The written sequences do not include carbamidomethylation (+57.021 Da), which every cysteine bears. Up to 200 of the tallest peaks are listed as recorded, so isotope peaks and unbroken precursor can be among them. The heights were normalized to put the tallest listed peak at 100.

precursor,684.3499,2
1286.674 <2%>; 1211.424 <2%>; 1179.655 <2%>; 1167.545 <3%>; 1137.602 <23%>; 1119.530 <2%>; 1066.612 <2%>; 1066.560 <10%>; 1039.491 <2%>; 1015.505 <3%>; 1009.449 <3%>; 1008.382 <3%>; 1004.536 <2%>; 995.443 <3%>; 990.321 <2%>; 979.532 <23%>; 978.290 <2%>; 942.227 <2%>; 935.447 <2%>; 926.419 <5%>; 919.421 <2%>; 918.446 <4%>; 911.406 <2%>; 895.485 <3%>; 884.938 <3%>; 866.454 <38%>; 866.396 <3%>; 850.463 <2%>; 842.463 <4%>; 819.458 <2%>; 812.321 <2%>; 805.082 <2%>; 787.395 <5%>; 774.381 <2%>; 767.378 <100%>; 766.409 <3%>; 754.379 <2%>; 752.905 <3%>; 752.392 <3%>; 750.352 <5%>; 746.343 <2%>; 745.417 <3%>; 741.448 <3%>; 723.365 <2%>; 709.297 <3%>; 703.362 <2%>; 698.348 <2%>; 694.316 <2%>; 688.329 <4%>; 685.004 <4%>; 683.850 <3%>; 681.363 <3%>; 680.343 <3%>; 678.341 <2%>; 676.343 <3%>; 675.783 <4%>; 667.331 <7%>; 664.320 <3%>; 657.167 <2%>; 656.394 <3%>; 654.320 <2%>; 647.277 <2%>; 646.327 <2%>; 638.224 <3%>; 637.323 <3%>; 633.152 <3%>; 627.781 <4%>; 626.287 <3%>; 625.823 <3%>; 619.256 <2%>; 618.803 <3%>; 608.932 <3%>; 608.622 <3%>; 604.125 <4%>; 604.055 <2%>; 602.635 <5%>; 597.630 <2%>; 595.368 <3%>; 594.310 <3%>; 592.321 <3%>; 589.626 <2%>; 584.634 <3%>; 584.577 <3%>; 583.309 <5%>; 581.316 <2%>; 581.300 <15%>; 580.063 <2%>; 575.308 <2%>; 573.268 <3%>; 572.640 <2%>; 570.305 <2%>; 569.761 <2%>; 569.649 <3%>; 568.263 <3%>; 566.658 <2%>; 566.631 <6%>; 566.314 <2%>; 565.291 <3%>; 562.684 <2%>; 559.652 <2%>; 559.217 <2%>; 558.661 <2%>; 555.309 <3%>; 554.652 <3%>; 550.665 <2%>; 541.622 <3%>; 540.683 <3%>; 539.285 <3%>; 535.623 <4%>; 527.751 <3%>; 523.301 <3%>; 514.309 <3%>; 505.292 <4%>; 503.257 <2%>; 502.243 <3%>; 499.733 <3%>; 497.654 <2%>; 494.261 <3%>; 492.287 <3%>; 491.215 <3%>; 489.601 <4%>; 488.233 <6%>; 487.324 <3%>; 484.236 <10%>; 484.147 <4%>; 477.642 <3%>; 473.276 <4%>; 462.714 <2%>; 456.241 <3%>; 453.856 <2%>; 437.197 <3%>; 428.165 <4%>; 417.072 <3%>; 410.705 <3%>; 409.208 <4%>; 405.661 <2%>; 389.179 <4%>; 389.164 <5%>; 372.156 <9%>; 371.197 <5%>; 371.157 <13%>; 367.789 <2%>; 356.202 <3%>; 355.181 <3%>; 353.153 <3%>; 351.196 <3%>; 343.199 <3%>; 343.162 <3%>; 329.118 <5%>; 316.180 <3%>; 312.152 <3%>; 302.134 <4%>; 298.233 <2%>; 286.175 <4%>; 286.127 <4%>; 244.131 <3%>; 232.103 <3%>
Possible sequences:
- TEASLVWFTSAR (0.99)
Theoretical neutral mass: 1366.6881 Da
Matched intensity: 38%
Bonds covered: 6 of 11
Source protein: DNA polymerase subunit gamma-2 (POLG2, Q0VC30)
Position in protein: 235-246
Order not fixed by the main ion series: T1-E2, F8-R12
Peak annotations:
ion	m/z
b3	302.134
b4-H2O	371.157
b4	389.164
b5-H2O	484.236
b5	502.243
y5	581.300
b6-H2O	583.309
y6-NH3	750.352
y6	767.378
b7	787.395
y7	866.454
y8	979.532
y9	1066.560
y10	1137.602

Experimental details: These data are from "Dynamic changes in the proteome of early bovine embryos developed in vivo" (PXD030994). Material from Bos taurus was analysed. The proteins underwent trypsin digestion. Spectra from timsTOF Pro.